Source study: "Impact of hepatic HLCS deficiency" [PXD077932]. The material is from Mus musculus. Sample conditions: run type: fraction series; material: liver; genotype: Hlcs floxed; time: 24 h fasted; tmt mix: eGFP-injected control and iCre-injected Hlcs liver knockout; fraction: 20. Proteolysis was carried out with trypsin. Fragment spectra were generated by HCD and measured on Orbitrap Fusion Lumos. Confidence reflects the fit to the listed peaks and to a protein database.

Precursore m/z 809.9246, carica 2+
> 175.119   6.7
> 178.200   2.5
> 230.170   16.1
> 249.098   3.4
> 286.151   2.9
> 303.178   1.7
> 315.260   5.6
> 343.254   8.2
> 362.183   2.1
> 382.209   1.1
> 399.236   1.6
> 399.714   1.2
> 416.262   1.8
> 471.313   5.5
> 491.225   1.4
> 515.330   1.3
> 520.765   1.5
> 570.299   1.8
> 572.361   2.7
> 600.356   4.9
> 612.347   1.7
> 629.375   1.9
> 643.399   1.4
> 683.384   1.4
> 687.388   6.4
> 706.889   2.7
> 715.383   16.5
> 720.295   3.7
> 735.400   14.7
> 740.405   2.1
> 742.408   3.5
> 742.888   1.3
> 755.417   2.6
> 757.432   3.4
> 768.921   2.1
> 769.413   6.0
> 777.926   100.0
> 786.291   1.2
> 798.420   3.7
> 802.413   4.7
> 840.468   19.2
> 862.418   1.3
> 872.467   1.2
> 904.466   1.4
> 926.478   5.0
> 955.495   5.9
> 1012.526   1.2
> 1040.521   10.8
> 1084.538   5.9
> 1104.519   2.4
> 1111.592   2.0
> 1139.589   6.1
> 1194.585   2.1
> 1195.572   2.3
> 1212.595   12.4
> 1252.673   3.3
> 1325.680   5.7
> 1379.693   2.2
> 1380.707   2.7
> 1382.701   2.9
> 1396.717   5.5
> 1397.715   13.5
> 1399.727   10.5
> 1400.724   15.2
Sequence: [TMT6plex]-LQEDM[Oxidation]QNVLQR
Certainty: 0.99
Mods: a TMT 6/10/11-plex tag on the N-terminus and oxidation on M5; Elemental formula: C64[13C]4H116N19[15N]O23S; Mass error: -0.1 ppm; Bonds covered: 10 of 10; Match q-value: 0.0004; From protein: Acyl-CoA-binding domain-containing protein 5 (Acbd5, Q5XG73); Location: 433-443
What each peak is: {"y1": 175.119, "intact tag": 230.170, "y2-NH3": 286.151, "y2": 303.178, "a1": 315.260, "b1": 343.254, "y3-NH3": 399.236, "y3": 416.262, "b2": 471.313, "y4": 515.330, "a3": 572.361, "b3": 600.356, "y5-NH3": 612.347, "y5": 629.375, "a4": 687.388, "b4": 715.383, "y6-NH3": 740.405, "y6": 757.432, "prec-CH4SO(2+)": 777.926, "b5-CH4SO": 798.420, "y7-CH4SO": 840.468, "b5": 862.418, "y7": 904.466, "b6-CH4SO": 926.478, "y8-CH4SO": 955.495, "b7-CH4SO": 1040.521, "y9-CH4SO": 1084.538, "b7": 1104.519, "b8-CH4SO": 1139.589, "y10-CH4SO": 1212.595, "b9-CH4SO": 1252.673}